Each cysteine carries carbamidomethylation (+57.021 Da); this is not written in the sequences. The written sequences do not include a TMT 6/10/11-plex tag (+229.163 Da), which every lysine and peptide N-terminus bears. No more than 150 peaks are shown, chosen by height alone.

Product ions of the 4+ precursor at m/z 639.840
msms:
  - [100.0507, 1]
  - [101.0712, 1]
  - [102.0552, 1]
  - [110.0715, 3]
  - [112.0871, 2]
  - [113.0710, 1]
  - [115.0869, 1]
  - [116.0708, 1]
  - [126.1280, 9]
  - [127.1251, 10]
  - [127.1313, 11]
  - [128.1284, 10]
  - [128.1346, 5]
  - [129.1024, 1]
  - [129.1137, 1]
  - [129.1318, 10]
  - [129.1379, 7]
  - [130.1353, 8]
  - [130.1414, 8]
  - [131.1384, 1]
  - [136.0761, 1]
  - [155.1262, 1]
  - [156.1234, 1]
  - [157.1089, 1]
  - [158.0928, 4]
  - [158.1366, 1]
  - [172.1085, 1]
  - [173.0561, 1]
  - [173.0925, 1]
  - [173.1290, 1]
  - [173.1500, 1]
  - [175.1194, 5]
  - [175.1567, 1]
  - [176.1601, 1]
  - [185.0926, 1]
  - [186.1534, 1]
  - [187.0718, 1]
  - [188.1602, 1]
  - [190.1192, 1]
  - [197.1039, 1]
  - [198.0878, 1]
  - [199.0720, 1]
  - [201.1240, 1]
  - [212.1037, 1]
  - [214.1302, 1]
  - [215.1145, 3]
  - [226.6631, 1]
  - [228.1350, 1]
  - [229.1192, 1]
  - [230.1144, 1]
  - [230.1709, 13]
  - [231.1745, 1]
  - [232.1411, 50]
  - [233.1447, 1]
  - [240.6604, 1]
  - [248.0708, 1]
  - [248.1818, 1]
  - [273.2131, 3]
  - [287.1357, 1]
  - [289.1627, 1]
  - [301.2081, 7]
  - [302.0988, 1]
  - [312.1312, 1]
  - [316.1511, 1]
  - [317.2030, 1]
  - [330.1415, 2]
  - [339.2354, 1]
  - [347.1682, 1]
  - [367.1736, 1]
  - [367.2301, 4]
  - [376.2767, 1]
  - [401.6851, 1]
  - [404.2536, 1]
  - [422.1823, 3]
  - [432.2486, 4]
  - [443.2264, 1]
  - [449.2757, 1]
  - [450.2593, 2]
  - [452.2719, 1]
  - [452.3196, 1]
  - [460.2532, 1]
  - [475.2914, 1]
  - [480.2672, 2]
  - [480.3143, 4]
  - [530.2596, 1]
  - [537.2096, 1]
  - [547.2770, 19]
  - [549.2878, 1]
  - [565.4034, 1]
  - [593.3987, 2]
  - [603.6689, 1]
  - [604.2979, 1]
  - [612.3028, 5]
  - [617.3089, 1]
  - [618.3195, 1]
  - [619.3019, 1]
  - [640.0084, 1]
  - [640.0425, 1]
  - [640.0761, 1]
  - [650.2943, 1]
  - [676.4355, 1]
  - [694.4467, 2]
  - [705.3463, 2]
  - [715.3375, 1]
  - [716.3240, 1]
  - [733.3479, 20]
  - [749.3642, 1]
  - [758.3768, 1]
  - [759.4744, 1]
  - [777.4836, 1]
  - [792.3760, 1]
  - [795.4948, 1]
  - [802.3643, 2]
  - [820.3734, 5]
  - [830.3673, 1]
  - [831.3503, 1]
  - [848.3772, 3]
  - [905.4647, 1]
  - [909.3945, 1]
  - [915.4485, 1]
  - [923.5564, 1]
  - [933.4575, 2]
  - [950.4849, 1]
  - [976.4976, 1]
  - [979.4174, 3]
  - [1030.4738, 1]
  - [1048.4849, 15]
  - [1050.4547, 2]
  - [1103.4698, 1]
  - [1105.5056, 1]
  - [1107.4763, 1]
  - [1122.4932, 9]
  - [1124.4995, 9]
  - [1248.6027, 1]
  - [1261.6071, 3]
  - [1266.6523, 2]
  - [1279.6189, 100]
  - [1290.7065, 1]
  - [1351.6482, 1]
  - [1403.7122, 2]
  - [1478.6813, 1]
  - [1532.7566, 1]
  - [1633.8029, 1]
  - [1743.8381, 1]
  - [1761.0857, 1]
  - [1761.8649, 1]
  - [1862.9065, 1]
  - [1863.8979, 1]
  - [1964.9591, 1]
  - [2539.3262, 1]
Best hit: HLITTQTEHKCVLDSCR, probable
Protein: Cysteine desulfurase (NFS1, Q9Y697)
Species: Homo sapiens
Observed mass: 2555.331 Da
Order taken from the database: S15-C16
Fragment annotation: 101.0712 -> immonium Q, 102.0552 -> immonium E, 110.0715 -> immonium H, 112.0871 -> immonium R-NH3, 126.1280 -> reporter ion, 127.1251 -> reporter ion, 127.1313 -> reporter ion, 128.1284 -> reporter ion, 128.1346 -> reporter ion, 129.1137 -> immonium R, 129.1318 -> reporter ion, 129.1379 -> reporter ion, 130.1353 -> reporter ion, 130.1414 -> reporter ion, 131.1384 -> reporter ion, 157.1089 -> y1-H2O, 158.0928 -> y1-NH3, 175.1194 -> y1, 230.1709 -> cleaved tag, 231.1745 -> cleaved tag M+1, 240.6604 -> b2^2, 339.2354 -> a1, 367.2301 -> b1, 422.1823 -> y3, 452.3196 -> a2, 480.3143 -> b2, 537.2096 -> y4, 565.4034 -> a3, 593.3987 -> b3, 650.2943 -> y5, 676.4355 -> b4-H2O, 694.4467 -> b4, 749.3642 -> y6, 777.4836 -> b5-H2O, 795.4948 -> b5, 909.3945 -> y7, 923.5564 -> b6, 1266.6523 -> y8, 1290.7065 -> b9, 1403.7122 -> y9, 1532.7566 -> y10, 1633.8029 -> y11, 1743.8381 -> y12-H2O, 1761.8649 -> y12, 1862.9065 -> y13, 1863.8979 -> y13 M+1

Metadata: In terms of species, the sample is from Homo sapiens. Conditions of this sample: strain: iPSC line with NKX2-1 GFP and SFTPC tdTomato reporters; material: iPSC-derived alveolar epithelial type 2 cells; genotype: doxycycline-inducible KRAS G12D in AAVS1; extract: whole proteome; tmt mix: doxycycline vs vehicle. Enzymatic digestion was performed using trypsin. The instrument was Q Exactive HF-X. Fragments with a clear isotope pattern were recalculated as singly charged ions.